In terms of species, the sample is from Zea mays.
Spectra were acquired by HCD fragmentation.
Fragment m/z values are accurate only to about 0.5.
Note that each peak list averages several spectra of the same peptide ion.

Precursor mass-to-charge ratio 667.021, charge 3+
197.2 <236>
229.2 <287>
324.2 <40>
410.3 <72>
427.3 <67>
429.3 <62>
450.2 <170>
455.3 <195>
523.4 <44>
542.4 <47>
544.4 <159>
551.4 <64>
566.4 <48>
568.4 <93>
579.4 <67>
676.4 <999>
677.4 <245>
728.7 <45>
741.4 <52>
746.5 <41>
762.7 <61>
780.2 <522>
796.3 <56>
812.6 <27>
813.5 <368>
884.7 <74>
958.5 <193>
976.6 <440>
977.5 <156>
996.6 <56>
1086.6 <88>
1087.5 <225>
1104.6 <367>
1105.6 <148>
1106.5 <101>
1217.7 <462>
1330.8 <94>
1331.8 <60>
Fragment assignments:
y4: 450.2
y5: 579.4
y6: 676.4
y7: 813.5
y8: 976.6
y9: 1104.6
y10: 1217.7
y11: 1330.8
y13(2+): 780.2
y7-17: 796.3
y8-18: 958.5
y9-18: 1086.6
y9-17: 1087.5
b2-18: 197.2
y6 isotope: 677.4
y8 isotope: 977.5
y9 isotope: 1105.6
y11 isotope: 1331.8
Proposed peptide: LTIINNLLQYHPESSEK, probability 99%
Modifications: none | Molecular formula: C89H143N23O29 | Monoisotopic mass: 1998.0422 Da | Share of listed intensity explained: 75% | Bonds covered: 9 of 16 | Stretches of unproven order: L1-I4, S14-K17